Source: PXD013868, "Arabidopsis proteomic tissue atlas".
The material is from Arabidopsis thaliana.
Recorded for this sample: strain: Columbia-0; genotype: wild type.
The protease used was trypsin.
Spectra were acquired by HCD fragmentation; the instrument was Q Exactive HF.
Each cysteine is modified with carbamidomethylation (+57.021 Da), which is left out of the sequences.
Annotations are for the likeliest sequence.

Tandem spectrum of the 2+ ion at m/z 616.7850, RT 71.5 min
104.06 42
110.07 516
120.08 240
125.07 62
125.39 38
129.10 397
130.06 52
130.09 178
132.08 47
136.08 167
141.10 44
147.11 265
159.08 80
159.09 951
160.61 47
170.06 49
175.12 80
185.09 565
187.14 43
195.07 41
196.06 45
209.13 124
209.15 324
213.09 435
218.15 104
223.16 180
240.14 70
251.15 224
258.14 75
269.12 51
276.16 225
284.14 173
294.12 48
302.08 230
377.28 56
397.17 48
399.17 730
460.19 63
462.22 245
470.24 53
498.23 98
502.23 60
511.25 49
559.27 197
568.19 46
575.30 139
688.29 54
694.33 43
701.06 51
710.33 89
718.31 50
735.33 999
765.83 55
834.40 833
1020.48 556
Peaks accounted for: 147.11 = y1+ +K; 276.16 = y2+ +E; 462.22 = y4+ +GE; 575.30 = y5+ +L; 735.33 = y6+ +C; 834.40 = y7+ +V; 1020.48 = y8+ +W; 559.27 = y9++ +P; 213.09 = b2+ +DP; 399.17 = b3+ +W; 498.23 = b4+ +V; 129.10 = y1-H2O+; 130.09 = y1-NH3+; 258.14 = y2-H2O+; 718.31 = y6-NH3+; 502.23 = y8-NH3++; 195.07 = b2-H2O+; 185.09 = a2+; 470.24 = a4+; 284.14 = int(PW); 460.19 = int(CLGE); 159.09 = imm W
Call: DPWVCLGEEK, probability 99%
Calculated monoisotopic mass: 1231.5543 Da
Explained intensity: 68%
Backbone bonds with an ion: 8 of 9
Stretches of unproven order: G7-E8